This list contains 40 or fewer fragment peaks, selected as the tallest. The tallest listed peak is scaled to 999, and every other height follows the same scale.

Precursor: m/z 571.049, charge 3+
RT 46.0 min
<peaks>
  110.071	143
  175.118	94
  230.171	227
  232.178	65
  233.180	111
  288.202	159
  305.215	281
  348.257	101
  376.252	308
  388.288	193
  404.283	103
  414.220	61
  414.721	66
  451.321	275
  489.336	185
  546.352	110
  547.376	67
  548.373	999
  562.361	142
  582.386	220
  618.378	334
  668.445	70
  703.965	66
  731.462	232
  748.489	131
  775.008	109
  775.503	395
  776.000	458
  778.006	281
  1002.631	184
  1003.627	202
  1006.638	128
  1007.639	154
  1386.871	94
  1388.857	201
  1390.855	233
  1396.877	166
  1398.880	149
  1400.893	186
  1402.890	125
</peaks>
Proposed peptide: (tmtpro)-ALELK(tmtpro)PK(tmtpro)
Conf.: 99%
Alternatives: none
Formula: C61[13C]21H142N12[15N]6O19
Theoretical neutral mass: 1710.1225 Da
Share of listed intensity explained: 38%
Bond coverage: 6 of 6
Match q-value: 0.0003
Observed mass: 1710.125 Da
Peak identities: 305.215 whole tag, 348.257 a1, 376.252 b1, 451.321 y1, 489.336 b2, 548.373 y2, 582.386 b5^2, 618.378 b3, 668.445 y6^2, 731.462 b4

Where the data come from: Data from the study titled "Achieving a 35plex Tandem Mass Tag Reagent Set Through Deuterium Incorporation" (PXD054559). The sample derives from Homo sapiens. Conditions of this sample: material: cells. Peptides were generated by digestion with trypsin. The data were collected using HCD fragmentation.